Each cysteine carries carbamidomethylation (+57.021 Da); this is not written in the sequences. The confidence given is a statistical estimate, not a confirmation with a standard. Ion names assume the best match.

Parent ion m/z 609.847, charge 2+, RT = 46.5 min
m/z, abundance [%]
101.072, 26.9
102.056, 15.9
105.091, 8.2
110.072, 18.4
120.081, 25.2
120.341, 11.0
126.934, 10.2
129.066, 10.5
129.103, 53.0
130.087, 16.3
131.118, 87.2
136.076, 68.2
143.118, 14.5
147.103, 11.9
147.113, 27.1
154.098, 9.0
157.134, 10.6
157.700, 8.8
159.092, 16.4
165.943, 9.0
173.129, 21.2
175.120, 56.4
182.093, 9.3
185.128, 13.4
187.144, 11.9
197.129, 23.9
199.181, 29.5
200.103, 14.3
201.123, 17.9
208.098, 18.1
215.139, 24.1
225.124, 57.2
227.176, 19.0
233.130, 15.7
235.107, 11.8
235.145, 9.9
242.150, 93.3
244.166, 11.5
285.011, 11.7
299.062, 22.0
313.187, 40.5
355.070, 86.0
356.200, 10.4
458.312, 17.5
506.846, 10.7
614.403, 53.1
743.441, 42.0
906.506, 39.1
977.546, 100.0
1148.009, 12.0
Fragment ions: 101.072 immonium Q, 102.056 immonium E, 136.076 immonium Y, 157.134 int. IA-28, 175.120 y1, 185.128 int. IA, 200.103 int. QA, 225.124 b2-17, 235.107 int. AY, 242.150 b2, 313.187 b3, 458.312 y4, 614.403 y6, 743.441 y7, 906.506 y8, 977.546 y9
Peptide: LQAYEGVVIAR (0.99)
Modifications: none | Chemical formula: C55H91N15O16 | Calculated monoisotopic mass: 1217.6768 Da | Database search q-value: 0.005 | Stretches of unproven order: L1-Q2, G6-V7, V8-A10

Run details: Cleaved with trypsin. For these measurements the instrument was Q Exactive Plus and fragmentation was done by HCD.